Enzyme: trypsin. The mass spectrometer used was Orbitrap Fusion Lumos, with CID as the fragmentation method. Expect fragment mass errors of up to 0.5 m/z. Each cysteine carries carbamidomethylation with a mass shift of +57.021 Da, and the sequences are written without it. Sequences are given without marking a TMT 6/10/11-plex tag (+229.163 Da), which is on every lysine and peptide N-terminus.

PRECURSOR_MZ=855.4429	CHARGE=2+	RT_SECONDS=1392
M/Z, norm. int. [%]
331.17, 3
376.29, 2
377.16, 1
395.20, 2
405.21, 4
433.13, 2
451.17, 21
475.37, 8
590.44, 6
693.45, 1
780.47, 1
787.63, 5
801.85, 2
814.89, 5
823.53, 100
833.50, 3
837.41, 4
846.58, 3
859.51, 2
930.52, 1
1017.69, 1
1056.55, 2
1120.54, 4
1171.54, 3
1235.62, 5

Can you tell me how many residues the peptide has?
A total of 12 residues.

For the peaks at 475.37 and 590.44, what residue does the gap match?
Observed 115.07, residue mass 115.03, matched to aspartate (D).

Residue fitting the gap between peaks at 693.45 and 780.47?
Gap: 87.02 | Match: serine (S) | Residue mass: 87.03

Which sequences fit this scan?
{"M[Oxidation]NTTSAPGDDVK": "firm, 99%"}

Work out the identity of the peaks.
376.29 -> y1, 475.37 -> y2, 590.44 -> y3, 693.45 -> b4, 780.47 -> b5, 823.53 -> a6, 833.50 -> b6-H2O, 846.58 -> precursor-H2O²⁺, 859.51 -> y6, 1120.54 -> b9, 1235.62 -> b10

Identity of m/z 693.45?
That peak, m/z 693.45, is b4: the first 4 residues (MNTT), charge 1+.

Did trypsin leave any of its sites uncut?
Zero missed sites.

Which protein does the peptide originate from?
Dedicator of cytokinesis protein 2 (DOCK2, Q92608), residues 1388 to 1399.

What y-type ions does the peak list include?
y1, y2, y3 and y6.